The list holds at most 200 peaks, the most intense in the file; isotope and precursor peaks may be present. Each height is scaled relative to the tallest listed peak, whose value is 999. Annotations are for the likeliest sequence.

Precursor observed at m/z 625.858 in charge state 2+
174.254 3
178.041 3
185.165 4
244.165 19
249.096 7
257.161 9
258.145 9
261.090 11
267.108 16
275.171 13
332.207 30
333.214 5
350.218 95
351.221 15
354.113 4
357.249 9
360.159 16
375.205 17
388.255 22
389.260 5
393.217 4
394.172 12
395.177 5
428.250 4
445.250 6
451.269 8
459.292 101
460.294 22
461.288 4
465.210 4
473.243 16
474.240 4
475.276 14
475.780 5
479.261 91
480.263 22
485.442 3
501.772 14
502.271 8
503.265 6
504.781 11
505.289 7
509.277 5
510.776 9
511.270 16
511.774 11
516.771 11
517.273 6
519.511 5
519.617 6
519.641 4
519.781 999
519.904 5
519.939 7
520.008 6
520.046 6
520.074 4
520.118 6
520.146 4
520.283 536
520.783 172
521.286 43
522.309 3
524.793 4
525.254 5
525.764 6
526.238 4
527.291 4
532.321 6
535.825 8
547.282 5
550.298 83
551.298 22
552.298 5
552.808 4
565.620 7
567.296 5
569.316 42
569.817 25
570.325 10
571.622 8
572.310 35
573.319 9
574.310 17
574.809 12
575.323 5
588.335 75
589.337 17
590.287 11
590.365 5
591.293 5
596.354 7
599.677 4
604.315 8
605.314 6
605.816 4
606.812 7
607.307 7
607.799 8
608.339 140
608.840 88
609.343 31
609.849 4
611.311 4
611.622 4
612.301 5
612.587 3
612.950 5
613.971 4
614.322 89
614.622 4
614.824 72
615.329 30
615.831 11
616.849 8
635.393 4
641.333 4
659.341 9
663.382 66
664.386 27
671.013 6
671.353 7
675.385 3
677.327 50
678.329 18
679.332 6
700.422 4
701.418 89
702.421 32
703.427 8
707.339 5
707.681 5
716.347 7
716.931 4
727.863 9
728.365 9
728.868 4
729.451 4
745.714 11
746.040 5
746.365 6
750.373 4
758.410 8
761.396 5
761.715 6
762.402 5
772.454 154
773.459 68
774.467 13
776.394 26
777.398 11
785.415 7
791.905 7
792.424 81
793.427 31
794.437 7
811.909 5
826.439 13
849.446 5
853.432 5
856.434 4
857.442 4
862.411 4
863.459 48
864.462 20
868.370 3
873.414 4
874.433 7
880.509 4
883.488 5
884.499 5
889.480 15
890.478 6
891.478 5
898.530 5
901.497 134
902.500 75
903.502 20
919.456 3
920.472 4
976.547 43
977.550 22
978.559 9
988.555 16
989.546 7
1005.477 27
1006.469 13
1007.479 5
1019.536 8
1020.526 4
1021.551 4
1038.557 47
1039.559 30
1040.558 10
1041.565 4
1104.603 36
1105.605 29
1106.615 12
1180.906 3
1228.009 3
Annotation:
- y2 +QK, 275.17
- y3 +L, 388.26
- y4 +A, 459.29
- y5 +E, 588.34
- y6 +L, 701.42
- y7 +A, 772.45
- y8 +E, 901.50
- y9 +H, 1038.56
- y9 2+, 519.78
- y10 2+ +V, 569.32
- b3 +LVH, 350.22
- b4 +E, 479.26
- b5 +A, 550.30
- b6 +L, 663.38
- b7 +E, 792.42
- b8 +A, 863.46
- b9 +L, 976.55
- b10 +Q, 1104.60
- b10 2+, 552.81
- y2-H2O, 257.16
- y2-NH3, 258.15
- y8-H2O, 883.49
- y9-H2O 2+, 510.78
- y9-NH3 2+, 511.27
- b3-H2O, 332.21
- a2, 185.17
- a4, 451.27
- precursor-H2O 2+, 616.85
- internal HE-H2O, 249.10
- internal HE, 267.11
- b3-H2O 13C, 333.21
- b3 13C, 351.22
- y3 13C, 389.26
- y4 13C, 460.29
- b4 13C, 480.26
- y9-NH3 2+ 13C, 511.77
- b5 13C, 551.30
- b5 13C2, 552.30
- y10 2+ 13C, 569.82
- y5 13C, 589.34
- b6 13C, 664.39
- y6 13C, 702.42
- y6 13C2, 703.43
- y7 13C, 773.46
- y7 13C2, 774.47
- b7 13C, 793.43
- b7 13C2, 794.44
- b8 13C, 864.46
- y8-H2O 13C, 884.50
- y8 13C, 902.50
- y8 13C2, 903.50
- b9 13C, 977.55
- b9 13C2, 978.56
- y9 13C, 1039.56
- y9 13C2, 1040.56
- y9 13C3, 1041.57
- b10 13C, 1105.61
- b10 13C2, 1106.62
Call: LVHEALEALQK, 0.99
Calculated mass: 1249.7030 Da; Bond coverage: 10 of 10; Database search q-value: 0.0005; Residues the ladder does not order: none

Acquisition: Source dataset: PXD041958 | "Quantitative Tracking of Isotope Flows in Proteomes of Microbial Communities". The study develops a proteomic stable isotope probing method that identifies and quantifies 15N incorporation into thousands of proteins from microbial community samples. It was validated with acid mine drainage biofilm standards of known 15N enrichment and then used to follow 15N flow from established into regrowing biofilms over time. These runs are repeat injections of one dynamic SIP sample at the first time point. Experimental condition: organism: acid mine drainage microbial community; material: biofilm; time: time point 0; setting: laboratory bioreactor, 40 °C, aerobic. Protease used: trypsin. Fragmentation was carried out by CID, with LTQ Orbitrap Velos as the instrument.